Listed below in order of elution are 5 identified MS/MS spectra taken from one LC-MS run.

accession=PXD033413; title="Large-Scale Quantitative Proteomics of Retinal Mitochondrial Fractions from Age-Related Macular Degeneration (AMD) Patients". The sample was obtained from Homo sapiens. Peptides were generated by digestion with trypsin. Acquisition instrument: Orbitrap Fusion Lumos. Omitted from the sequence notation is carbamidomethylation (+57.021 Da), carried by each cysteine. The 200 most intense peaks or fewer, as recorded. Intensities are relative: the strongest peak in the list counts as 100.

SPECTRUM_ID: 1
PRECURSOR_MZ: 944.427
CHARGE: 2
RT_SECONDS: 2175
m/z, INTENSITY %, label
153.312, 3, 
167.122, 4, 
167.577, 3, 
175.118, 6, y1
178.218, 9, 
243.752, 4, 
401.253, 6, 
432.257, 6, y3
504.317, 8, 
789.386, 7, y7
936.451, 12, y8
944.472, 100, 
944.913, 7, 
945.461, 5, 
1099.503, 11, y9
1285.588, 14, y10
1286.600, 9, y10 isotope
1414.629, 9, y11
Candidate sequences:
- ESEKEWYFGNADKER - 99%
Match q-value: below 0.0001
Protein match: DnaJ homolog subfamily C member 13 (DNAJC13, O75165)
Protein's organism: Homo sapiens

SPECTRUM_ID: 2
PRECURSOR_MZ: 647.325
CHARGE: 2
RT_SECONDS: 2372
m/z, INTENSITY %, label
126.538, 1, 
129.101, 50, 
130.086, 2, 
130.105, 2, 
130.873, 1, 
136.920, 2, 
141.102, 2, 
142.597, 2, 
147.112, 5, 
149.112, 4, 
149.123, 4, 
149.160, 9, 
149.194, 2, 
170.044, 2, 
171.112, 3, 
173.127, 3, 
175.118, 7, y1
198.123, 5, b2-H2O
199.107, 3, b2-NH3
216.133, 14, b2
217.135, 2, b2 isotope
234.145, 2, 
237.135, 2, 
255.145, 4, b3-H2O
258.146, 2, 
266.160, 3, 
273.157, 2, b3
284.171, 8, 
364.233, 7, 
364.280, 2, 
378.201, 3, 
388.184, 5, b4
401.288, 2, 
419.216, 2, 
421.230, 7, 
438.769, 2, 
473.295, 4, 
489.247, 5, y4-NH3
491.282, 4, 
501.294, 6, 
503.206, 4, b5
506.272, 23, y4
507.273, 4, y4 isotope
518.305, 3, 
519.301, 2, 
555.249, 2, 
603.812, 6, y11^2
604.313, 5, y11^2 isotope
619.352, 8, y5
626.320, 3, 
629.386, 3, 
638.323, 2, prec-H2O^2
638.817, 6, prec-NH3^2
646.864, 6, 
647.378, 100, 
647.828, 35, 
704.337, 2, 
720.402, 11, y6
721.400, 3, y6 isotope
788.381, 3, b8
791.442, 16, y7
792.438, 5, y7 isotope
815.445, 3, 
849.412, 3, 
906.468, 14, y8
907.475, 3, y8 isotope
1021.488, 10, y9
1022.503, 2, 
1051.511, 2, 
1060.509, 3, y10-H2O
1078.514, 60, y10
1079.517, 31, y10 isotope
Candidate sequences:
- SKGDDATLPSFR - 99%
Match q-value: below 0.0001
Protein match: Rho GTPase-activating protein 18 (ARHGAP18, Q8N392)
Protein's organism: Homo sapiens

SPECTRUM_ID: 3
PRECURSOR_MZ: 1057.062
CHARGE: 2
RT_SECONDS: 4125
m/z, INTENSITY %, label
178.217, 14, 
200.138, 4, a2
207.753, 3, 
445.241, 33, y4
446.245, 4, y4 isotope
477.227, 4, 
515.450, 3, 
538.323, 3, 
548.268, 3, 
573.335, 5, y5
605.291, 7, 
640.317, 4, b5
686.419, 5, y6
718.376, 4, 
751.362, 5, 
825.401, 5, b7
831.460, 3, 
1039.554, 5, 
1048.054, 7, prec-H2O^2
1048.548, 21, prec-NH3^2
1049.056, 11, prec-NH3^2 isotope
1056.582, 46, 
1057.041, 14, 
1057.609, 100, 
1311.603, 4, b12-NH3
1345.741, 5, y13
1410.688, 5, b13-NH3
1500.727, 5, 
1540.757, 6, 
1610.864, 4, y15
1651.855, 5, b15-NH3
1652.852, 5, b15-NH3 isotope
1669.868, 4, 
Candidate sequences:
- QVQFHQGFGDLAVLKPSNK - 90%
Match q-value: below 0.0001
Protein match: Unconventional myosin-Ie (MYO1E, Q12965)
Protein's organism: Homo sapiens

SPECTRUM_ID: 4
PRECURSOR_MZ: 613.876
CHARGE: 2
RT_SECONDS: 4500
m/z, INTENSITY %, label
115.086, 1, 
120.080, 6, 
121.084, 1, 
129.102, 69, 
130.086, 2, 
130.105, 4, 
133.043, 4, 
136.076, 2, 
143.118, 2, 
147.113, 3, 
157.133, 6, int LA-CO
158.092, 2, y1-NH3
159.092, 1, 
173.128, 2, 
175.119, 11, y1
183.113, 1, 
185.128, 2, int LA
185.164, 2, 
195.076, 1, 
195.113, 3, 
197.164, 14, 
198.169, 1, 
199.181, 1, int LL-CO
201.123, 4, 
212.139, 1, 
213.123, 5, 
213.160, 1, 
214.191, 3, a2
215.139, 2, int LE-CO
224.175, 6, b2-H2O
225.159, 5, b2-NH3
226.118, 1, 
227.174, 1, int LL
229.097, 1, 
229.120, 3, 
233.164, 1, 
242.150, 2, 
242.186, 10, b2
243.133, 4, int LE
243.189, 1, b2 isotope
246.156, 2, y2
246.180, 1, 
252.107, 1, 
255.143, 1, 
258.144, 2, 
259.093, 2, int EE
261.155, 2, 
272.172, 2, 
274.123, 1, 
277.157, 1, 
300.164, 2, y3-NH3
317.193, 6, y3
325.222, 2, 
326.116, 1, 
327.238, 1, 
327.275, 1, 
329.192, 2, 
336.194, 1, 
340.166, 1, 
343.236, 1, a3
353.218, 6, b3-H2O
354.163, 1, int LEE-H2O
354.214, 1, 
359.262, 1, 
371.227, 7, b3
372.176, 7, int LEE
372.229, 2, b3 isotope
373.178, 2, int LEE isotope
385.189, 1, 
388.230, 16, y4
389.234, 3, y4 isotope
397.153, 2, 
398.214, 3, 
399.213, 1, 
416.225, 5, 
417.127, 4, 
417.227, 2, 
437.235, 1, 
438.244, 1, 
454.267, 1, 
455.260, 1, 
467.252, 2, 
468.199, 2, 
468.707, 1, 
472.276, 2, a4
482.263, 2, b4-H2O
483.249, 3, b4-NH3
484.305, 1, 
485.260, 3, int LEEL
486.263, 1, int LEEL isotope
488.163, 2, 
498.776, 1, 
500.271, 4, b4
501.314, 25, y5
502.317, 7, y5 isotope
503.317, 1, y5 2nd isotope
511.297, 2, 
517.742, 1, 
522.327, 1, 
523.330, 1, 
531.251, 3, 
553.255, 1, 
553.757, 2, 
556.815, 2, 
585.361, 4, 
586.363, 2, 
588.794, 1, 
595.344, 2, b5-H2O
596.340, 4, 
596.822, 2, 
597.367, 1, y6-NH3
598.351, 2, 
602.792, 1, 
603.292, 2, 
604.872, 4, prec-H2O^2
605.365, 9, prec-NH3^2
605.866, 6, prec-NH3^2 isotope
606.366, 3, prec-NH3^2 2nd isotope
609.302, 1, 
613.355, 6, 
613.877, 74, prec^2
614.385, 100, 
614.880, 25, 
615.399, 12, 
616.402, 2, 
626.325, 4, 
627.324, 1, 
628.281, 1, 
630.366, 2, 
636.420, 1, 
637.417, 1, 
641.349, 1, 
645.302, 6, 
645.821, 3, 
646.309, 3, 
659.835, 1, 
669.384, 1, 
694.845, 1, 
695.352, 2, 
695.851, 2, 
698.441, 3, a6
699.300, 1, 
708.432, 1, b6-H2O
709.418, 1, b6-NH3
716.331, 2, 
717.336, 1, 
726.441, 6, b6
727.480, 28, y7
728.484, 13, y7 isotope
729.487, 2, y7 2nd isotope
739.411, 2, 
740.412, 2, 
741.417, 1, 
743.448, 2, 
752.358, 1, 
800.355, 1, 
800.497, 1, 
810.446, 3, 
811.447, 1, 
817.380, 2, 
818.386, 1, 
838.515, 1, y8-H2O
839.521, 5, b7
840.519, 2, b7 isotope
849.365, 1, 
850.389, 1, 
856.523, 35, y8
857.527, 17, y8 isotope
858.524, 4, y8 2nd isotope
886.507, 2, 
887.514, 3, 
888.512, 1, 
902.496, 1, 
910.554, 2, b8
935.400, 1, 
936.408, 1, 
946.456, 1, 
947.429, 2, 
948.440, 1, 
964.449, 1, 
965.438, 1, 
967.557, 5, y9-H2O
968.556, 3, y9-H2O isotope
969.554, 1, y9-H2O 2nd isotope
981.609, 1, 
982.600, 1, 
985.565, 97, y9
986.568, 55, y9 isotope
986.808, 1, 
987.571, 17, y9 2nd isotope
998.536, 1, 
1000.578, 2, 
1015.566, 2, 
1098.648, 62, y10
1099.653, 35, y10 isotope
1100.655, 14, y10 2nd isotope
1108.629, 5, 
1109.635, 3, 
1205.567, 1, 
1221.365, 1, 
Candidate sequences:
- KLEELLLAAAR - 99%
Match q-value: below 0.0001
Protein match: Oxysterol-binding protein-related protein 1 (OSBPL1A, Q9BXW6)
Protein's organism: Homo sapiens

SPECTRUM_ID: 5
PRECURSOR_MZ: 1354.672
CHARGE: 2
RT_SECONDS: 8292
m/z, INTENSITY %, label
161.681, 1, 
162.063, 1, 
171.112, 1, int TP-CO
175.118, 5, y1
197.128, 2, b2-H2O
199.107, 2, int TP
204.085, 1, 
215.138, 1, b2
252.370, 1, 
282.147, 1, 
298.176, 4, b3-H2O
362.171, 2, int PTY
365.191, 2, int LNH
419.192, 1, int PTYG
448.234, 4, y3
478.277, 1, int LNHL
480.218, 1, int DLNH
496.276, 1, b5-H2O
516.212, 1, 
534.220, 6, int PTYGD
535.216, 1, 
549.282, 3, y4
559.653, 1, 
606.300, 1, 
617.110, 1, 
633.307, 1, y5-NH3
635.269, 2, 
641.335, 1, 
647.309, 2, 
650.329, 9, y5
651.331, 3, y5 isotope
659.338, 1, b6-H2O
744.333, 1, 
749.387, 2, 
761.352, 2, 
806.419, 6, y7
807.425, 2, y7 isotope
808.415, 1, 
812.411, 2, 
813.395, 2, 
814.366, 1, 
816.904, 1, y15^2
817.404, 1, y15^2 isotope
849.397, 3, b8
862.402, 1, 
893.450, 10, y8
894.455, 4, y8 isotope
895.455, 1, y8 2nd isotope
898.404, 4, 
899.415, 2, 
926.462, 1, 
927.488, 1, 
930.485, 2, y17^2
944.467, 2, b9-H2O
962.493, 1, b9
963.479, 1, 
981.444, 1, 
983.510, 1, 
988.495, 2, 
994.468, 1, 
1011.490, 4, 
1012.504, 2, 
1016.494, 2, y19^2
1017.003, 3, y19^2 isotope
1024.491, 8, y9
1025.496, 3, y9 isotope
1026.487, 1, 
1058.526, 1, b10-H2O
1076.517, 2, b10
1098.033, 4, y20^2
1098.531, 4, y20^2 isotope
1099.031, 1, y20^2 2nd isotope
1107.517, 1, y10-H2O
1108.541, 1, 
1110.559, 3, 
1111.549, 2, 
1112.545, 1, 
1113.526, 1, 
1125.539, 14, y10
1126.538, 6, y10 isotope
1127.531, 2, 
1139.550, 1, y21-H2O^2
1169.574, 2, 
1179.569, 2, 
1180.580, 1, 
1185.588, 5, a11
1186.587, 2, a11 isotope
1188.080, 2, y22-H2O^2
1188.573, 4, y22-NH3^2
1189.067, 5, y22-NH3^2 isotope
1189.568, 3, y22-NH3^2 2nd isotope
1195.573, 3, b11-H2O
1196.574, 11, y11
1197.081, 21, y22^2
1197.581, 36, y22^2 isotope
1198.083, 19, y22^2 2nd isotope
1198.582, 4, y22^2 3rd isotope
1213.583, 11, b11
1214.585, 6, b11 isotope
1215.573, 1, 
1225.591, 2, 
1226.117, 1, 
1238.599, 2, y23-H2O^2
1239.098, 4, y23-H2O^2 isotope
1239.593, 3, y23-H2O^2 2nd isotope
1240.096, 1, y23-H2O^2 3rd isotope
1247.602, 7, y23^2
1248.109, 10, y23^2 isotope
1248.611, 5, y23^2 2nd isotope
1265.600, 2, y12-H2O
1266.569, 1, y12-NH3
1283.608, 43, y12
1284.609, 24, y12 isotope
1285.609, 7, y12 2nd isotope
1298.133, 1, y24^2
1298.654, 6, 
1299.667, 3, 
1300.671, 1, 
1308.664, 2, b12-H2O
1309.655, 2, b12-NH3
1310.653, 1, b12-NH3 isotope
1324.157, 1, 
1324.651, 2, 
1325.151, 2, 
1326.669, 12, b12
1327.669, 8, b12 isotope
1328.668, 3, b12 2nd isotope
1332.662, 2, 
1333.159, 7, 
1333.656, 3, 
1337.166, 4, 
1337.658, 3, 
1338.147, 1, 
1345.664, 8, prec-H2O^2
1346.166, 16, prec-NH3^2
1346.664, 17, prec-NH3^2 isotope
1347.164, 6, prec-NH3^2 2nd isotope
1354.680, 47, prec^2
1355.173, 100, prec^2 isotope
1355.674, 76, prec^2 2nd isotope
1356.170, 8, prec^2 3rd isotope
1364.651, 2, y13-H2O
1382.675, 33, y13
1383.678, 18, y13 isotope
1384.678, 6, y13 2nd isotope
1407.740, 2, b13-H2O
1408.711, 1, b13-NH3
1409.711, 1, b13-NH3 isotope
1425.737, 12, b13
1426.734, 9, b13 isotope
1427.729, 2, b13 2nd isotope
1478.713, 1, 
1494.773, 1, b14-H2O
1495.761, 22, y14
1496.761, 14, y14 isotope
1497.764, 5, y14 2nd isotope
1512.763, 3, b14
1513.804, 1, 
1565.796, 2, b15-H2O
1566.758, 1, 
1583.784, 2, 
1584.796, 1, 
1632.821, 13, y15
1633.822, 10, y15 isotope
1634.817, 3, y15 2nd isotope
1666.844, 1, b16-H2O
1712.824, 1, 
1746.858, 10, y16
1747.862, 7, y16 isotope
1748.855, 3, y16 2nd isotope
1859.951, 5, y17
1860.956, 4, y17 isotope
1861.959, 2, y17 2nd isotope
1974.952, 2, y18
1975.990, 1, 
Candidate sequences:
- LTTPTYGDLNHLVSATMSGVTTCLR - 99%
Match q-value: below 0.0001